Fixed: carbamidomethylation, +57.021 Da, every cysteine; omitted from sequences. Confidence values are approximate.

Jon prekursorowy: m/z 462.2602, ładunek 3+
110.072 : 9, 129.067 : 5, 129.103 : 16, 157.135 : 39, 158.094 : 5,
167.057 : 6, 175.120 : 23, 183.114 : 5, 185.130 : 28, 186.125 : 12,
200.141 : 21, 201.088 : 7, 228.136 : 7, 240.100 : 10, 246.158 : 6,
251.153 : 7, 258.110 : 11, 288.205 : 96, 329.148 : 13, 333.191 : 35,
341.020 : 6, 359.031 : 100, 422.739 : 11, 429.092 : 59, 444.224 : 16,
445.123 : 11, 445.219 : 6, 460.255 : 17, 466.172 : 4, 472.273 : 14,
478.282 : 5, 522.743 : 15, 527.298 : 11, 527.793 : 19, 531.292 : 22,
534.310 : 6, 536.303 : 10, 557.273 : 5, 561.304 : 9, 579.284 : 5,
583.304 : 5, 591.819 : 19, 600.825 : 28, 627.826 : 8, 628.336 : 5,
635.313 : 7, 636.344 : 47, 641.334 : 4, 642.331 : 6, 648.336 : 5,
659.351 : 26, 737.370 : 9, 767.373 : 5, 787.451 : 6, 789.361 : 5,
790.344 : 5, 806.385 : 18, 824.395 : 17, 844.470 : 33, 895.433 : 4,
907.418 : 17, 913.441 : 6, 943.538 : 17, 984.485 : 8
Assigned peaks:
175.120	y1
288.205	y2
460.255	y4
531.292	y5
659.351	y6
787.451	y7
844.470	y8
422.739	y8 2+
943.538	y9
472.273	y9 2+
536.303	y10 2+
600.825	y11 2+
636.344	y12 2+
185.130	b2
158.094	y1-NH3
642.331	y6-NH3
527.298	y10-H2O 2+
527.793	y10-NH3 2+
591.819	y11-H2O 2+
627.826	y12-NH3 2+
157.135	a2
129.067	AG internal
186.125	GK internal
200.141	QV-CO internal
201.088	AE internal
228.136	QV internal
240.100	EQ-H2O internal
258.110	EQ internal
329.148	AEQ internal
Proposed peptide: LAEQVGKQAGDLR [99%]
Chemical formula: C58H101N19O20
Error: +8.5 ppm
Bonds covered: 11 of 12
Residues the ladder does not order: G10-D11

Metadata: The sample derives from Homo sapiens. Proteins were subjected to digestion with trypsin. Fragmentation technique: HCD.